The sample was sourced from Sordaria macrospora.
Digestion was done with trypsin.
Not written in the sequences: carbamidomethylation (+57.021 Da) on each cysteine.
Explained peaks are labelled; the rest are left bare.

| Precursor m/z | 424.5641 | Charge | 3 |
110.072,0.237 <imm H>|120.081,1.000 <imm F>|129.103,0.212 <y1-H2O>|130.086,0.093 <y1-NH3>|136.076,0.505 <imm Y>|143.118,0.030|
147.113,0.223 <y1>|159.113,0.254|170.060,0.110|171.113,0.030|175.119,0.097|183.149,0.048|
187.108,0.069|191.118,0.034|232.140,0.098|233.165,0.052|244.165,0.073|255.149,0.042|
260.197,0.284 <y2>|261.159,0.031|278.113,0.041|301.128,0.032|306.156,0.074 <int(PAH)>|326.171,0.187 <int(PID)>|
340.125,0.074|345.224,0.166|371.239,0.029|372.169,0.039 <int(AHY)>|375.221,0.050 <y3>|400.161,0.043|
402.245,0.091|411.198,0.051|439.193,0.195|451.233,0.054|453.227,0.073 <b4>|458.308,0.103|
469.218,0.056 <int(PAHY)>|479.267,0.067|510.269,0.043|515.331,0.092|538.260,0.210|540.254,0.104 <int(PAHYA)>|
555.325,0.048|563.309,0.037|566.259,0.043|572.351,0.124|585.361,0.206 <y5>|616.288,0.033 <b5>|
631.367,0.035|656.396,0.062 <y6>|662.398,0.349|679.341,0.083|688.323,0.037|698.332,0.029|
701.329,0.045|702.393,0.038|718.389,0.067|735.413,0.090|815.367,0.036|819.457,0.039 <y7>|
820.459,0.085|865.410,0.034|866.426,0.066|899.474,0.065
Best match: FPAHYAPIDIK (prob. 0.99)
Mass error: -0.4 ppm | Bonds covered: 6 of 10 | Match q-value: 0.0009 | Protein: Pyrroloquinoline quinone-dependent pyranose dehydrogenase beta-propeller domain-containing protein (SMACR_09305, A0A8S8ZWW0) | Taxon: Sordaria macrospora | Observed mass: 1270.670 Da | Termini: one end was not made by the enzyme | Residues the ladder does not order: F1-H4, P7-I8